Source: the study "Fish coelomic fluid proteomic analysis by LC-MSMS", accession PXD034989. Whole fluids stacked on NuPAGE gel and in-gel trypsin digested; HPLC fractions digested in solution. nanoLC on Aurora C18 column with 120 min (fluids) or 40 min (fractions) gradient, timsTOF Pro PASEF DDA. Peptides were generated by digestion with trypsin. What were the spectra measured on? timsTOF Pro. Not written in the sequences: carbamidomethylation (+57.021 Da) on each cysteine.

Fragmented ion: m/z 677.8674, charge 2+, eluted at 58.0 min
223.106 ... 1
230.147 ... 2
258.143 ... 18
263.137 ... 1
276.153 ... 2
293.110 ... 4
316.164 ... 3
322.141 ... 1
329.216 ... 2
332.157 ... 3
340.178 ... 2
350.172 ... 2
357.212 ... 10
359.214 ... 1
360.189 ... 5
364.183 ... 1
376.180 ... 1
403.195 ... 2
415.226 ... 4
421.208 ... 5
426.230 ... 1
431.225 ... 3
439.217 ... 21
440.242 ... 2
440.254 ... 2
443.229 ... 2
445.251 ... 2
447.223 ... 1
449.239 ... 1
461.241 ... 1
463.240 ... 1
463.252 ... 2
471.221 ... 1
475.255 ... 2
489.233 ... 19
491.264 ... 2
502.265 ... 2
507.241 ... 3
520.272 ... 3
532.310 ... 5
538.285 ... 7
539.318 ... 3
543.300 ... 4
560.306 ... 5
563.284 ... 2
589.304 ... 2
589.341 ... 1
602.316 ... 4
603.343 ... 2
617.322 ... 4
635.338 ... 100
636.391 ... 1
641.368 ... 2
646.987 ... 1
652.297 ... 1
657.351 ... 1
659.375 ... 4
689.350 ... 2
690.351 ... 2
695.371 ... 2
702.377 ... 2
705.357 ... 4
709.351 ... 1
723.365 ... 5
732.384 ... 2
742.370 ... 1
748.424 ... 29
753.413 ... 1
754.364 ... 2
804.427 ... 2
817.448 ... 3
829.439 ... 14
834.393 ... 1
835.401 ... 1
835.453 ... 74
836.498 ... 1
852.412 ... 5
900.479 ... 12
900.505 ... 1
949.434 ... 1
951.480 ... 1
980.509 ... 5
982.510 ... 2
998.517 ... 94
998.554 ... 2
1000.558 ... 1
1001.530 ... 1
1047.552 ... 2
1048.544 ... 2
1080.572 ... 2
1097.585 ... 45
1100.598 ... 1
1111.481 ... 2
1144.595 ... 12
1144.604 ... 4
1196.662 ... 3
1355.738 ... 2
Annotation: 230.147 a3, 258.143 b3, 263.137 internal VY, 276.153 y2, 293.110 internal YE, 329.216 a4, 332.157 internal VYS-H2O, 350.172 internal VYS, 357.212 b4, 360.189 internal PVY, 364.183 internal YSL, 421.208 y3-H2O, 439.217 y3, 449.239 internal VVYS, 461.241 internal YSLP, 463.252 internal VYSL, 489.233 internal PVYE, 502.265 b5-H2O, 520.272 b5, 538.285 y4, 589.304 b6-H2O, 617.322 y5-H2O, 635.338 y5, 702.377 b7-H2O, 748.424 y6, 817.448 b8, 835.453 y7, 980.509 y8-H2O, 998.517 y8, 1097.585 y9, 1196.662 y10
Possible peptides: {"SAVVYSLPVYEK": 0.99}
Mods: none | Chemical formula: C64H99N13O19 | Monoisotopic mass: 1353.7180 Da | Bond coverage: 9 of 11 | Residues the ladder does not order: S1-A2, E11-K12